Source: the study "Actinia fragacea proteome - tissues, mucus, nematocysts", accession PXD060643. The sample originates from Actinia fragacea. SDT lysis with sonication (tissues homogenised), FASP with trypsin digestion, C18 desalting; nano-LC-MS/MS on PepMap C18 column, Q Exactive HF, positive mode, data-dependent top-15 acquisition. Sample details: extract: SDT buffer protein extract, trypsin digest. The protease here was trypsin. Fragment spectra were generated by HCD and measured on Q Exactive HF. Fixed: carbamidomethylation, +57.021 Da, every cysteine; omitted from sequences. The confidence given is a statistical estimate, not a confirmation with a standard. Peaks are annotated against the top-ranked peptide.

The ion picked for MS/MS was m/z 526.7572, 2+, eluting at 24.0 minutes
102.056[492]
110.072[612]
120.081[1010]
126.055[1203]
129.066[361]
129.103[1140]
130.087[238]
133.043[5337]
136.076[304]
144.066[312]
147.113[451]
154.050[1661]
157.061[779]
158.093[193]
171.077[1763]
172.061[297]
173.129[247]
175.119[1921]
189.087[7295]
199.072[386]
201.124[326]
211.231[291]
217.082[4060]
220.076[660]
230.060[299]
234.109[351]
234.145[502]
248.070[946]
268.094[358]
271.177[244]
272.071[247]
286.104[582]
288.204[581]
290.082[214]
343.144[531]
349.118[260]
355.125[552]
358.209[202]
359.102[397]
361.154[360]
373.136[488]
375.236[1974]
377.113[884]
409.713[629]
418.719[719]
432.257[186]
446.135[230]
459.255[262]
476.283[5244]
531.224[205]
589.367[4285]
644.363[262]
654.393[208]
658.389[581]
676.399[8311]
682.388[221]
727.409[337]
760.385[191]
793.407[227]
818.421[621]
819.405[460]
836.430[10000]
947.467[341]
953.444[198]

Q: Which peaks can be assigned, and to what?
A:
175.12 → y1 +R
288.20 → y2 +I
375.24 → y3 +S
476.28 → y4 +T
589.37 → y5 +L
676.40 → y6 +S
836.43 → y7 +C
418.72 → y7(2+)
217.08 → b2 +SE
377.11 → b3 +C
158.09 → y1-17
271.18 → y2-17
358.21 → y3-17
459.26 → y4-17
658.39 → y6-18
818.42 → y7-18
819.41 → y7-17
409.71 → y7-18(2+)
947.47 → y8-18
199.07 → b2-18
359.10 → b3-18
446.14 → b4-18
189.09 → a2
349.12 → a3
173.13 → int. SL-28
201.12 → int. SL
220.08 → int. CS-28
230.06 → int. CS-18
248.07 → int. CS
272.07 → int. EC-18
290.08 → int. EC
343.14 → int. CSL-18
361.15 → int. CSL
102.06 → immonium E
133.04 → immonium C(cam)

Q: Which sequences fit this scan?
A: {"SECSLTSIR": "high, 99%"}

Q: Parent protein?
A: ADAM10 endopeptidase (LOC116291980, A0A6P8HQW9, Actinia tenebrosa), residues 412 to 420.

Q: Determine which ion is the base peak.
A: m/z 836.430 is identified as y7, representing the last 7 residues (CSLTSIR), charge 1+.